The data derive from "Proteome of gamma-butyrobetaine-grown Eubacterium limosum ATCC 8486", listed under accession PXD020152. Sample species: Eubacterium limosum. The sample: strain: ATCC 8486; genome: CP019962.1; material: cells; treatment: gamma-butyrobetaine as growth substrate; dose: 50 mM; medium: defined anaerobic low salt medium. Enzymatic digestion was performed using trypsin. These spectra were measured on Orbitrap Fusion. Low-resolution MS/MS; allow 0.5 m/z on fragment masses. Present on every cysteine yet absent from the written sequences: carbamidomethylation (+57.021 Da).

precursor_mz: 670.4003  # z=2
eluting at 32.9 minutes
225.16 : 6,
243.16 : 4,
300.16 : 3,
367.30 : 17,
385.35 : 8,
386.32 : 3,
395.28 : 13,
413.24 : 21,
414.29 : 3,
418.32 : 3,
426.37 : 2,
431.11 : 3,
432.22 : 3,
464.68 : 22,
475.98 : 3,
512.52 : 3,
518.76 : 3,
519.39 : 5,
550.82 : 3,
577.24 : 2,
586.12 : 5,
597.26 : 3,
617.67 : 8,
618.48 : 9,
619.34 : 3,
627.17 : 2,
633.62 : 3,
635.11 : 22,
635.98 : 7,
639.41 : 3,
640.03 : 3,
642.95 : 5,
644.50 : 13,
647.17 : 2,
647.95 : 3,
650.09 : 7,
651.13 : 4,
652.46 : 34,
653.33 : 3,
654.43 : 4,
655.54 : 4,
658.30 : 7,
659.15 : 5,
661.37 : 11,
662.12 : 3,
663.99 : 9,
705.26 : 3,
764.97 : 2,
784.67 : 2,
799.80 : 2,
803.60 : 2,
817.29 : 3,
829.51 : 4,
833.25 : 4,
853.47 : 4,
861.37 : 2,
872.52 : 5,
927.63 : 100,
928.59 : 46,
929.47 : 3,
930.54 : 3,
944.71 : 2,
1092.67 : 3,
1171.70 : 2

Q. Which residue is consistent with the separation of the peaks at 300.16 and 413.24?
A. The spacing of 113.08 matches leucine or isoleucine (L/I), whose residue mass is 113.08.

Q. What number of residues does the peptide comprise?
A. 13 residues.

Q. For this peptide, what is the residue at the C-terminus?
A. Arginine, R.

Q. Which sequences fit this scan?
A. ELGIPLVVTSGVR
Certainty: 0.99
Could also be: n/a

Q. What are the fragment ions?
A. 927.63 y(9); 928.59 y(9) isotope; 464.68 y(9)²⁺; 413.24 b(4); 395.28 b(4)-H2O; 661.37 precursor-H2O²⁺; 618.48 y(6); 385.35 a(4); 225.16 b(2)-H2O; 519.39 y(5); 243.16 b(2); 619.34 y(6) isotope; 418.32 y(4); 300.16 b(3); 414.29 b(4) isotope; 803.60 b(8)-H2O

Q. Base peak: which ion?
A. m/z 927.63 is identified as y(9), representing the last 9 residues (PLVVTSGVR), charge 1+.

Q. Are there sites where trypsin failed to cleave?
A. Count: 0.

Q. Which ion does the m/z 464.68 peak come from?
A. At m/z 464.68: y(9)²⁺, corresponding to the last 9 residues (PLVVTSGVR), charge 2+.